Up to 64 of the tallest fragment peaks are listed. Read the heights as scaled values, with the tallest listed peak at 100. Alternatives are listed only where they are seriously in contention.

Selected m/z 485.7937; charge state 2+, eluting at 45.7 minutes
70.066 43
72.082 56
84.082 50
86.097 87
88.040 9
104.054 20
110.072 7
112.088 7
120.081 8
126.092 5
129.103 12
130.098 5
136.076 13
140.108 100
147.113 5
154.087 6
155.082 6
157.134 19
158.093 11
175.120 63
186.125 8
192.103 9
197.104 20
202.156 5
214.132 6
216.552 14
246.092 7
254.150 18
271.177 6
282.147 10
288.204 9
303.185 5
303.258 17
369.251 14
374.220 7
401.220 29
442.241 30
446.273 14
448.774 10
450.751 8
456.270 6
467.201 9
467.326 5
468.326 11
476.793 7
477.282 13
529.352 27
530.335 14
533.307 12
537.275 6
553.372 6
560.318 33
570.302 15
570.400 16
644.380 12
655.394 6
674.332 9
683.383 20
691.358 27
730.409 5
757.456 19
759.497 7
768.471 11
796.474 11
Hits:
1. GRLDQLLR (99%)
Elemental formula: C41H75N15O12
Monoisotopic mass: 969.5720 Da
Error: +0.9 ppm
Share of listed intensity explained: 37%
From protein: Melanoma antigen preferentially expressed in tumors (PRAME, P78395)
Measured neutral mass: 969.573 Da
Peak labels:
86.097,imm(L/I)
88.040,imm(D)
112.088,imm(R-NH3)
158.093,y1-NH3
175.120,y1
197.104,b2-NH3
214.132,b2
271.177,y2-NH3
288.204,y2
442.241,b4
448.774,y7-NH3++
476.793,precursor-H2O++
477.282,precursor-NH3++
529.352,y4
570.302,b5
644.380,y5
655.394,a6
683.383,b6
757.456,y6
768.471,a7
796.474,b7

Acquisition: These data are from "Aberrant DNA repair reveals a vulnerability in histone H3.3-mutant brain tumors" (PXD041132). Sample species: Homo sapiens. Sample details: strain: U2OS; material: cells (histone gel bands from total extract). Enzyme: trypsin. The spectra come from Q Exactive HF, and fragmentation was by HCD.